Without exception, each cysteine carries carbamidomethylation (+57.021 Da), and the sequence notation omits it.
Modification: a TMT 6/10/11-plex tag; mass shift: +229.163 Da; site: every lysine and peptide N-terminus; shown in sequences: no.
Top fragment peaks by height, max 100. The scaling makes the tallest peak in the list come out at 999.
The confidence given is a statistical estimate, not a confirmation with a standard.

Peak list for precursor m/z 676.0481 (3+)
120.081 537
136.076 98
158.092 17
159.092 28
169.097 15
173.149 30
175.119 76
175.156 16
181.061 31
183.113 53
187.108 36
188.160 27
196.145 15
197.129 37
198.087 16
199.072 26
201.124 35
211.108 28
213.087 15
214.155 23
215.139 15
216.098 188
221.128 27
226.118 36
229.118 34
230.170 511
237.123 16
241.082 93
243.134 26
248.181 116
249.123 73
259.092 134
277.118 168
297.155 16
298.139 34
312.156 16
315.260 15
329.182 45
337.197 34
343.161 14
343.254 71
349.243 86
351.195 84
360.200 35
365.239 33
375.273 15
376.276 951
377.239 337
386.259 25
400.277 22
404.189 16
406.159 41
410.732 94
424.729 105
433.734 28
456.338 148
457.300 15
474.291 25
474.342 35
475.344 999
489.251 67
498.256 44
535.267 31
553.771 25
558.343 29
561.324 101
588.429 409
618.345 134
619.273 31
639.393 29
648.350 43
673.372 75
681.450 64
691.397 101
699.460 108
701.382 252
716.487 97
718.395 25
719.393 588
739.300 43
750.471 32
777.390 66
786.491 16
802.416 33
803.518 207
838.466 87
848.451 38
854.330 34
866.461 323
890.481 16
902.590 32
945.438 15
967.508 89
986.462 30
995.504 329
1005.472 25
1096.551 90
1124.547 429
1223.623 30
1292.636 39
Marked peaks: 376.276 y1; 475.344 y2; 588.429 y3; 716.487 y4; 803.518 y5; 902.590 y6; 377.239 b1; 474.291 b2; 561.324 b3; 618.345 b4; 719.393 b5; 866.461 b6; 995.504 b7; 1124.547 b8; 1223.623 b9; 699.460 y4-NH3; 786.491 y5-NH3; 701.382 b5-H2O; 848.451 b6-H2O; 1292.636 b10-H2O; 349.243 a1; 691.397 a5; 838.466 a6; 967.508 a7; 1096.551 a8; 169.097 internal VS-H2O; 187.108 internal VS; 198.087 internal SQ-H2O; 201.124 internal Q[Deamidated]V-CO; 216.098 internal SQ; 221.128 internal TF-CO; 229.118 internal Q[Deamidated]V; 241.082 internal EQ[Deamidated]-H2O; 249.123 internal TF; 259.092 internal EQ[Deamidated]; 277.118 internal FE; 329.182 internal SQL; 343.161 internal PSGT; 406.159 internal FEQ[Deamidated]; 619.273 internal PSGTFE; 120.081 immonium F; 230.170 whole tag
Shortlist:
  FPSGTFEQ[Deamidated]VSQLVK (confidence 0.99)
PTMs: deamidation on Q8
Monoisotopic mass: 2025.1188 Da
Precursor error: +1.8 ppm
Backbone bonds with an ion: 13 of 13
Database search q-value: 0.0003
From protein: Vitamin D-binding protein (GC, P02774)
Species: Homo sapiens
Order taken from the database: none

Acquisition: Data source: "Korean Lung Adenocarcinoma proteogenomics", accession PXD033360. This one is from Homo sapiens. Sample conditions: material: lung tissue; clinical group: never-smoker lung adenocarcinoma without EGFR or ALK alteration; extract: tryptic peptides, high-pH reversed-phase fraction, global proteome; fraction: 10. enzyme=trypsin. Mass spectrometer: Q Exactive. Fragmentation method: HCD.